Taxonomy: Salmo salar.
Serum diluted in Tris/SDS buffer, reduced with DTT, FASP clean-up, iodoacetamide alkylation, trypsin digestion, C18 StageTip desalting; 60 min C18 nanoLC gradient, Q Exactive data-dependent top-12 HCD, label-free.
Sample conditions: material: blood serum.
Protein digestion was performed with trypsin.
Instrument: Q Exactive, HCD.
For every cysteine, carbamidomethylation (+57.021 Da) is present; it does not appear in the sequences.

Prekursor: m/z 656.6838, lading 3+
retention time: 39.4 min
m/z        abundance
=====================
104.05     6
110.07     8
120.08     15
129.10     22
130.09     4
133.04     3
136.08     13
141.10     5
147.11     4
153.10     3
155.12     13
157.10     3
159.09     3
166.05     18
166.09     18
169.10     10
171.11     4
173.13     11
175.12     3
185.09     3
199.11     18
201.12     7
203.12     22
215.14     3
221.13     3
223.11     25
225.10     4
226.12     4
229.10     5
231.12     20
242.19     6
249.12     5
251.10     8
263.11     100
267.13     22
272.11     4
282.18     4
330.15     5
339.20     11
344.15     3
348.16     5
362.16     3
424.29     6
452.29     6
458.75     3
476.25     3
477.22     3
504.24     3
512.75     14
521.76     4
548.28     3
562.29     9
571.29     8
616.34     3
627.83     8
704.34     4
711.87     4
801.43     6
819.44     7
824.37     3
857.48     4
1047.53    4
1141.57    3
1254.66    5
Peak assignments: y1 +M(+15.99) (166.05) | y2 +P (263.11) | b2 +SH (225.10) | b3 +H (362.16) | b10 2+ (521.76) | b11 +V (1141.57) | b11 2+ (571.29) | b12 +L (1254.66) | b12 2+ (627.83) | b14 2+ +PA (711.87) | y2-CH4SO (199.11) | b3-H2O (344.15) | b10-H2O 2+ (512.75) | b11-H2O 2+ (562.29) | LPA internal (282.18) | PALG internal (339.20) | PALGL internal (452.29) | immonium M (104.05) | immonium H (110.07)
Possible sequences:
* SHHPPQGTVTVLPALGLPM(+15.99)	0.85
Molecular formula: C88H142N24O25S
Share of listed intensity explained: 42%
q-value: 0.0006
Precursor neutral mass: 1967.030 Da
Cleavage: one end was not made by the enzyme
Order not shown by the fragments: S1-H2, P4-T10, P13-A14, L15-L17